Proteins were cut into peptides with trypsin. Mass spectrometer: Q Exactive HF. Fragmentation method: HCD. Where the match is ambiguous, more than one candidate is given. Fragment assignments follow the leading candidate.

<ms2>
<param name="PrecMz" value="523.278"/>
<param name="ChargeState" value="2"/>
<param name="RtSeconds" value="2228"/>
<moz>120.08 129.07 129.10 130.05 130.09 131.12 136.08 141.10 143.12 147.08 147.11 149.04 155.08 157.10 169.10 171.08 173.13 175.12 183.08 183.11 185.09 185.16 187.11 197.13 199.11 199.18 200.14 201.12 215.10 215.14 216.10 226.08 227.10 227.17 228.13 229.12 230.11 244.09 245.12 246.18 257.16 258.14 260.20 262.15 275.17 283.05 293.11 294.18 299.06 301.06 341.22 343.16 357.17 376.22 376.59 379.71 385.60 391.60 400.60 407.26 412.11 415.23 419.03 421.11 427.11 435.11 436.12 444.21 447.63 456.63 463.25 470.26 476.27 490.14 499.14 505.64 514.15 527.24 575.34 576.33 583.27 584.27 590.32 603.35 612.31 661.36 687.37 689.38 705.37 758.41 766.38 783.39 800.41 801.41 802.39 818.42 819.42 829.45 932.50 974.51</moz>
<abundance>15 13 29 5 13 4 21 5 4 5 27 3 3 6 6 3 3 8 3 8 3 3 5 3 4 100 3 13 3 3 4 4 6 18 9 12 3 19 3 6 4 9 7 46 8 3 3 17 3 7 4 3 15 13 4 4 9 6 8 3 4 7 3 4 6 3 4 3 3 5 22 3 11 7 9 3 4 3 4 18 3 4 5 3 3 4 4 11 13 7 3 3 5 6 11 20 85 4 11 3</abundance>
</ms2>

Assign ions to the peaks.
b2 129.07, y1-H2O 129.10, y1-NH3 130.09, y1 147.11, a3 200.14, b3 228.13, y2 260.20, b4 357.17, y4 476.27, y5 575.34, y6 689.38, y7-H2O 800.41, y7 818.42, y9 974.51

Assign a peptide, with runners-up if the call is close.
AGVENVSELK (prob. 99%)